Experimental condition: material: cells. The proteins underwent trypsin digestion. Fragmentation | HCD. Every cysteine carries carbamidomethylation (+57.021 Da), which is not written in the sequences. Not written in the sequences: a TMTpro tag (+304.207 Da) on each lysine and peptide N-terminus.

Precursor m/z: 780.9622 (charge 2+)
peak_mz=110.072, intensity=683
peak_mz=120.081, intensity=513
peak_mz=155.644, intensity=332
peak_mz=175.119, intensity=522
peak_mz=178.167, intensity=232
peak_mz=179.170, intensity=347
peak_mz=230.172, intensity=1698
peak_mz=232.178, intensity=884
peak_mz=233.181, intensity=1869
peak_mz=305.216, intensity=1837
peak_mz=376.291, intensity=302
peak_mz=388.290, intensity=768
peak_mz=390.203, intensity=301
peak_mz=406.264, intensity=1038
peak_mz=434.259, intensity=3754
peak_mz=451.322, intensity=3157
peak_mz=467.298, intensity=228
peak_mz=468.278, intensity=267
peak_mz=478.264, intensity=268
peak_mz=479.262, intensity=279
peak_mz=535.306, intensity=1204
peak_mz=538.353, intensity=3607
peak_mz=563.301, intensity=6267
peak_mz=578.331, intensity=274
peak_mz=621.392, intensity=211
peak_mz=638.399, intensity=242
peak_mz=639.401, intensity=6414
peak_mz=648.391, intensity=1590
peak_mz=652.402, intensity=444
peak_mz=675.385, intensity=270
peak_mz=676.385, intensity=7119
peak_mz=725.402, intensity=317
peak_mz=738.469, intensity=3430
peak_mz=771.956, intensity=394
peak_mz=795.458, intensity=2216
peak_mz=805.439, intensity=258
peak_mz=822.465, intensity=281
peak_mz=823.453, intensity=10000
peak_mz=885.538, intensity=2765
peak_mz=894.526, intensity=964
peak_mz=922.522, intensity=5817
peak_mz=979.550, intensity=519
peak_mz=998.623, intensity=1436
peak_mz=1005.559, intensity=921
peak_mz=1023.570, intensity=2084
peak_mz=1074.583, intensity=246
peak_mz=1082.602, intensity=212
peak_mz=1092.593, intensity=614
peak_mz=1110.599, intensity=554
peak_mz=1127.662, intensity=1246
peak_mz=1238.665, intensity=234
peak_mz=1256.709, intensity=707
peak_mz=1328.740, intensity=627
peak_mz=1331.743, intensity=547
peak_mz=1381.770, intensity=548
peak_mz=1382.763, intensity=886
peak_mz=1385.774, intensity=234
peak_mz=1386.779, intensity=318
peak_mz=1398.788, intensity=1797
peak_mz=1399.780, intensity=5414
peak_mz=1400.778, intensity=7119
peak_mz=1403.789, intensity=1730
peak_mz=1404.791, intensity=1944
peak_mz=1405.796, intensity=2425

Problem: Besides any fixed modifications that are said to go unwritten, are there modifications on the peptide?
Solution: Modifications to report: none.

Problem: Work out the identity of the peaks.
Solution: 120.08 [F immonium], 305.22 [whole tag], 390.20 [internal ELF], 406.26 [a1], 434.26 [b1], 451.32 [y1], 535.31 [a2], 538.35 [y2], 563.30 [b2], 621.39 [y3-18], 639.40 [y3], 648.39 [a3], 676.39 [b3], 738.47 [y4], 771.96 [precursor-18^2], 795.46 [a4], 805.44 [b4-18], 823.45 [b4], 885.54 [y5], 894.53 [a5], 922.52 [b5], 998.62 [y6], 1005.56 [b6-18], 1023.57 [b6], 1082.60 [a7], 1092.59 [b7-18], 1110.60 [b7], 1127.66 [y7]

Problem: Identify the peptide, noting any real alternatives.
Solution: EELFVTSK, probability 99%

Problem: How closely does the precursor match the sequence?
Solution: The mass error is +2.7 ppm, as the calculated m/z is 780.9601.

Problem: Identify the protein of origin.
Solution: Aldo-keto reductase family 1 member A1 (AKR1A1, P14550), residues 73 to 80.